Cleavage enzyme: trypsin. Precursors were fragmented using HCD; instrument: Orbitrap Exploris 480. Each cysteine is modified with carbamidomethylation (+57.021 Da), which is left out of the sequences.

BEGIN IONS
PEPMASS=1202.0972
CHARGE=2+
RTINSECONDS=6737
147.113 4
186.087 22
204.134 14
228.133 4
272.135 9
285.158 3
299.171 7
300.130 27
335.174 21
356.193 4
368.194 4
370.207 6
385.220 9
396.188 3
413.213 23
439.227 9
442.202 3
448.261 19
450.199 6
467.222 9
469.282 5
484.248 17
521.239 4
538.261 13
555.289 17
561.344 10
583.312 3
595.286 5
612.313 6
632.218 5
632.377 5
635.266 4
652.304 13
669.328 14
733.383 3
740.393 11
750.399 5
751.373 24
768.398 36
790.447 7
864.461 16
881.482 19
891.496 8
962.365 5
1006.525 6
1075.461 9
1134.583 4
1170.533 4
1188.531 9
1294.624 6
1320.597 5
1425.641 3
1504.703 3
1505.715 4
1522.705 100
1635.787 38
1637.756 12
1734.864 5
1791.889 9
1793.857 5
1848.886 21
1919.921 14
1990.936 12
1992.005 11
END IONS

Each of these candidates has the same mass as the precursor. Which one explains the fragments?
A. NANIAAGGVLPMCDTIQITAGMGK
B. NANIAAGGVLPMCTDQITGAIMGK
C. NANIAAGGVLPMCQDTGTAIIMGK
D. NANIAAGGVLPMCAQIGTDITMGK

(C)
b and y ions matched: 21 for A, 23 for B, 27 for C and 21 for D.

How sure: very high, 99%
Peaks accounted for: [(147.113, "y1"), (186.087, "b2"), (204.134, "y2"), (228.133, "internal NI"), (272.135, "a3"), (299.171, "internal ANI"), (300.130, "b3"), (335.174, "y3"), (370.207, "internal ANIA"), (385.220, "a4"), (396.188, "b4-NH3"), (413.213, "b4"), (448.261, "y4"), (467.222, "b5-NH3"), (484.248, "b5"), (538.261, "b6-NH3"), (555.289, "b6"), (561.344, "y5"), (595.286, "b7-NH3"), (612.313, "b7"), (632.218, "internal PMCQD"), (632.377, "y6"), (652.304, "b8-NH3"), (669.328, "b8"), (750.399, "b9-H2O"), (751.373, "b9-NH3"), (768.398, "b9"), (790.447, "y8"), (864.461, "b10-NH3"), (881.482, "b10"), (891.496, "y9"), (1006.525, "y10"), (1134.583, "y11"), (1294.624, "y12"), (1425.641, "y13"), (1504.703, "y14-H2O"), (1505.715, "y14-H2O+i"), (1522.705, "y14"), (1635.787, "y15"), (1734.864, "y16"), (1791.889, "y17"), (1848.886, "y18"), (1919.921, "y19")]